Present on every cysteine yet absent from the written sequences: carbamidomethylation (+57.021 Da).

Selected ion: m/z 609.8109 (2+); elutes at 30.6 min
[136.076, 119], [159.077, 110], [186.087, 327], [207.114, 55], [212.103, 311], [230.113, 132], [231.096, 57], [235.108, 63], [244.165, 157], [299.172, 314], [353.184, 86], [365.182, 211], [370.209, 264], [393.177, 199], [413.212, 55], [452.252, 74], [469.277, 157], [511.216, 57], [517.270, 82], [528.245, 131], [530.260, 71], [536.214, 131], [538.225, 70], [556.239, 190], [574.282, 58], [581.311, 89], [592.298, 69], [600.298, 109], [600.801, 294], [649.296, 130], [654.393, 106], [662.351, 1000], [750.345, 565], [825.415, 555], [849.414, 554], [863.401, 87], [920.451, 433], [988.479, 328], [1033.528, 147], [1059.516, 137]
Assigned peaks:
| m/z | ion |
|---|---|
| 536.214 | y4 |
| 649.296 | y5 +L |
| 750.345 | y6 +T |
| 849.414 | y7 +V |
| 920.451 | y8 +A |
| 1033.528 | y9 +L |
| 517.270 | y9^2 |
| 186.087 | b2 +AN |
| 299.172 | b3 +L |
| 370.209 | b4 +A |
| 469.277 | b5 +V |
| 353.184 | b4-NH3 |
| 452.252 | b5-NH3 |
| 600.801 | p-H2O^2 |
Candidate: ANLAVTLCNDK
ID confidence: 0.99
PTMs: only the fixed ones
Error: -0.1 ppm
Share of listed intensity explained: 44%
Neutral mass: 1217.607 Da
Apparently also in the isolation window: ASAYYPSSFPK, charge 2, m/z 609.30; its peaks: b2 159.077, b3 230.113, y2 244.165, b4 393.177, b5 556.239, y6 662.351, y7 825.415, y8 988.479, y9 1059.516

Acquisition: Experimental condition: run type: standard. Frag. method: HCD. Source: synthetic peptides.